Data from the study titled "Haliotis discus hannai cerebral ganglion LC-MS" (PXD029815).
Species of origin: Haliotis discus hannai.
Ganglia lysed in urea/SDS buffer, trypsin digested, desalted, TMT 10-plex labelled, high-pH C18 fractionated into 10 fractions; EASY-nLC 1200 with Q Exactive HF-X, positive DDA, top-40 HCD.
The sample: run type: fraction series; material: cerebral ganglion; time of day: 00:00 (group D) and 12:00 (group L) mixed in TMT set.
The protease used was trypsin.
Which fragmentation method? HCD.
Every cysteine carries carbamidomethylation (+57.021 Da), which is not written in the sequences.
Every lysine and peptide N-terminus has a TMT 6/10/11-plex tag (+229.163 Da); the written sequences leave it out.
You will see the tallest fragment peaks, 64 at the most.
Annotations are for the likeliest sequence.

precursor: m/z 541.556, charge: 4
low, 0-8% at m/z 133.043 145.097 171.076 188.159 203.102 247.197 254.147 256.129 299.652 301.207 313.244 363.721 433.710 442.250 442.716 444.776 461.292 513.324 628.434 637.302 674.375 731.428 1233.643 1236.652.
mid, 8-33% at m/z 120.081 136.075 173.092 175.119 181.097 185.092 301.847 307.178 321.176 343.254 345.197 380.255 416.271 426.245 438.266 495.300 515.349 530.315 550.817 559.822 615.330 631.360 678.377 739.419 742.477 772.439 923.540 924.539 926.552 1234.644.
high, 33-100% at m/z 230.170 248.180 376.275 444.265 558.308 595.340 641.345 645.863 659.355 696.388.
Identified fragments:
376.275: y1 +K
380.255: y4++ +NLR
444.776: y5++ +E
495.300: y6++ +T
559.822: y7++ +E
595.340: y8++ +A
645.863: y9++ +T
696.388: y10++ +T
345.197: b1 +D
444.265: b2 +V
558.308: b3 +N
659.355: b4 +T
772.439: b5 +L
515.349: y2-NH3
628.434: y3-NH3
742.477: y4-NH3
550.817: y7-H2O++
641.345: b4-H2O
416.271: a2
530.315: a3
631.360: a4
145.097: int TA-CO
173.092: int TA
185.092: int TT-H2O
203.102: int TT
230.170: whole tag
Peptide call: DVNTLTTAETENLRK
Confidence: 0.99
Alternative assignments: none found
Calculated mass: 2162.1949 Da; Cleavages seen: 12 of 14; Order taken from the database: N12-R14